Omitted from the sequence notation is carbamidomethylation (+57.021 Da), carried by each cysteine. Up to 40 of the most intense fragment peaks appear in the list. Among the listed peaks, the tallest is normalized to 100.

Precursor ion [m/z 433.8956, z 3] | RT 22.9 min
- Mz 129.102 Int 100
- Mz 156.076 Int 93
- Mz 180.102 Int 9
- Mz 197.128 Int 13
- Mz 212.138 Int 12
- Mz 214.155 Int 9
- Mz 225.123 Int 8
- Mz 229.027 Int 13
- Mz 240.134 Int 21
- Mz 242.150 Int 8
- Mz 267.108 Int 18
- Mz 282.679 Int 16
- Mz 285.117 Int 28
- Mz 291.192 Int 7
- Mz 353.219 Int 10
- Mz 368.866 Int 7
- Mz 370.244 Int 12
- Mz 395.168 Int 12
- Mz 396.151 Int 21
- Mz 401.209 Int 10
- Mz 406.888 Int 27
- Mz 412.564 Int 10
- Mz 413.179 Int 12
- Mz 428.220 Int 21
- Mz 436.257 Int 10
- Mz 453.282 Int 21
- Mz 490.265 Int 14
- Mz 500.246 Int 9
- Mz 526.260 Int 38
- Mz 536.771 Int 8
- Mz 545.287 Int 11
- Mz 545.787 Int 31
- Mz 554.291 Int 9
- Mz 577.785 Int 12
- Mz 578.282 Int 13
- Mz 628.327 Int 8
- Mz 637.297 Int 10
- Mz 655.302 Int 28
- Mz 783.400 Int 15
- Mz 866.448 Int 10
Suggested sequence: KQIM(ox)KEIQEH (almost certain, 99%)
Precursor error: -0.2 ppm | Explained intensity: 56% | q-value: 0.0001 | Taxon: Homo sapiens | Neutral mass: 1298.665 Da
What each peak is: 156.076 [y1] | 526.260 [y4] | 285.117 [y2] | 655.302 [y5] | 396.151 [y3-NH3] | 428.220 [parent-NH3(3+)] | 240.134 [b2-NH3] | 453.282 [b4-CH4SO] | 267.108 [y2-H2O] | 783.400 [y6] | 578.282 [y9-NH3(2+) isotope] | 395.168 [y3-H2O] | 577.785 [y9-NH3(2+)] | 413.179 [y3] | 370.244 [b3] | 412.564 [parent-CH4SO(3+)] | 353.219 [b3-NH3] | 637.297 [y5-H2O] | 214.155 [int(QI-CO)] | 500.246 [b4-NH3] | 242.150 [int(QI)]

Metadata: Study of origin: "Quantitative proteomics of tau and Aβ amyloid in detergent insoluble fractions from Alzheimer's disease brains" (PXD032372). The sample under study is from Homo sapiens. Sample details: material: frontal cortex; clinical group: Alzheimer's disease. Digestion was done with Lys-N. Instrument used: Orbitrap Eclipse. Fragmentation used: HCD.